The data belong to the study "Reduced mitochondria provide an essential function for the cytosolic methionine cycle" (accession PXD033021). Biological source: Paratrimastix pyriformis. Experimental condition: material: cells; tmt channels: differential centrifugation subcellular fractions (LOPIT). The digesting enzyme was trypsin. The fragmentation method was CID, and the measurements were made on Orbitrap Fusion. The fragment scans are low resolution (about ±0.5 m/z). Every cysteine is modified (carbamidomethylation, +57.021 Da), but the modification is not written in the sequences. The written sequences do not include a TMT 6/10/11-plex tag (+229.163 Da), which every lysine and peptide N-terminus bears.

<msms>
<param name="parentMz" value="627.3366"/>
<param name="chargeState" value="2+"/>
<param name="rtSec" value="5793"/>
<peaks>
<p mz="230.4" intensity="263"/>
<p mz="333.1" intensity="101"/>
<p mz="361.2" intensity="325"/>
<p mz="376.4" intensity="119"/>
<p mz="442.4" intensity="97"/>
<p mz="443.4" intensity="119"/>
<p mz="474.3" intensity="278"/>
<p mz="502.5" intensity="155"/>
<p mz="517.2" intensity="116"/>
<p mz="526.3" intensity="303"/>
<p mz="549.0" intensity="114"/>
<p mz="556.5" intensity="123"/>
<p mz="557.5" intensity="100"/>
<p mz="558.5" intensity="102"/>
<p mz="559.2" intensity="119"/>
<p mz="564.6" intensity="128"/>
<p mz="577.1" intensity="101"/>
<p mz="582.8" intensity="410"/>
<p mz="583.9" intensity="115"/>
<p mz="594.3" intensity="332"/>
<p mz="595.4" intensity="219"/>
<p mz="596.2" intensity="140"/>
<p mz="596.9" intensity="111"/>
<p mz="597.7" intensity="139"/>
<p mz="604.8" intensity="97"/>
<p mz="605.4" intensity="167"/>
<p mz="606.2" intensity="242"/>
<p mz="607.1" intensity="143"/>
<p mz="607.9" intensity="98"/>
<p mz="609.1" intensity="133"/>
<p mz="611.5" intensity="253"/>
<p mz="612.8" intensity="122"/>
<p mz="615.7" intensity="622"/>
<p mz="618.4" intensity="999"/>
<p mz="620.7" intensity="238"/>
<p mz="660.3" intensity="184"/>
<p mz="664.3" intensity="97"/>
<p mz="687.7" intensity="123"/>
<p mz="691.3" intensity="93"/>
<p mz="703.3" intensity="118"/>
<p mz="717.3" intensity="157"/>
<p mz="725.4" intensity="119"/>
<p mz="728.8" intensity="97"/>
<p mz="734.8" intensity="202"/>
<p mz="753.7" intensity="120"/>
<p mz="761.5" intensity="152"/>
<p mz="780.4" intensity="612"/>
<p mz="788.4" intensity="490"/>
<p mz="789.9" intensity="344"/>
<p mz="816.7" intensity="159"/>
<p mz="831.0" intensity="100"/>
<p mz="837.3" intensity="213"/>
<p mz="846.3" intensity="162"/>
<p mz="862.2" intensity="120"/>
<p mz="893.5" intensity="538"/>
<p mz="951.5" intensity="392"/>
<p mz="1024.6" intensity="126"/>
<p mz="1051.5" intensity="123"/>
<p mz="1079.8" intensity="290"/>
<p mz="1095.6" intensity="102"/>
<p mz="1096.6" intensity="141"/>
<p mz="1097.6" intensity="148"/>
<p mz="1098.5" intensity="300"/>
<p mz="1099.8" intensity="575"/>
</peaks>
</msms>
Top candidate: MLWGAYQR (0.99)
Calculated monoisotopic mass: 1252.6590 Da | Error: -0.2 ppm | Share of listed intensity explained: 32% | From protein: N-alpha-acetyltransferase 25 (PAPYR_5013, A0ABQ8UIZ6) | Protein positions: 661-668 | Organism: Paratrimastix pyriformis
Peak identities: 333.1 [a1], 361.2 [b1], 474.3 [b2], 594.3 [y5], 618.4 [p-18^2], 660.3 [b3], 717.3 [b4], 780.4 [y6], 788.4 [b5], 893.5 [y7], 951.5 [b6]